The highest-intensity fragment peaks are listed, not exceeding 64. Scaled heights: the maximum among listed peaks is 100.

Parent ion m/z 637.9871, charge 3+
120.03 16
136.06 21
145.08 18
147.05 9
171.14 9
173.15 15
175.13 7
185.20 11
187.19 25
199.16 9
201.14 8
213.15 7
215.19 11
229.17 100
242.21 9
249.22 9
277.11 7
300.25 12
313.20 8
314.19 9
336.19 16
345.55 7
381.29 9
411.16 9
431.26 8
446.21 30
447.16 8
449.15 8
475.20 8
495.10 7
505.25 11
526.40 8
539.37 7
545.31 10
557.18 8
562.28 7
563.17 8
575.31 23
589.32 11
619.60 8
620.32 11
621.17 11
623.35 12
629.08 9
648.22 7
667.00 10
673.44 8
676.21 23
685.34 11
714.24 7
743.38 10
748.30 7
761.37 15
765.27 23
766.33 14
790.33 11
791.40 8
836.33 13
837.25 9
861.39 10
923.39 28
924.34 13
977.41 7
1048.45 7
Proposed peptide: TAYILQAVESAW[+3.9949]EGVDR (fairly high, 90%)
Modifications: oxidation to kynurenine on W12
Share of listed intensity explained: 36%
Cleavages seen: 11 of 16
Source protein: Activating signal cointegrator 1 complex subunit 2 (Ascc2, Q91WR3)
Location: 392-408
Organism: Mus musculus
Precursor neutral mass: 1910.939 Da
Marked peaks:
175.13	y1
446.21	y4
575.31	y5
765.27	y6
836.33	y7
923.39	y8
173.15	b2
336.19	b3
449.15	b4
562.28	b5
761.37	b7
495.10	b9++
748.30	y6-NH3
673.44	b6-NH3
743.38	b7-H2O
145.08	a2
136.06	immonium Y
447.16	y4 M+1
766.33	y6 M+1
924.34	y8 M+1

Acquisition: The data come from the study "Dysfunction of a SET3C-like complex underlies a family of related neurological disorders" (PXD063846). The sample material stems from Mus musculus. Proteolysis: trypsin. Tandem mass spectra were obtained by HCD. Fragment tolerance: 0.5 m/z.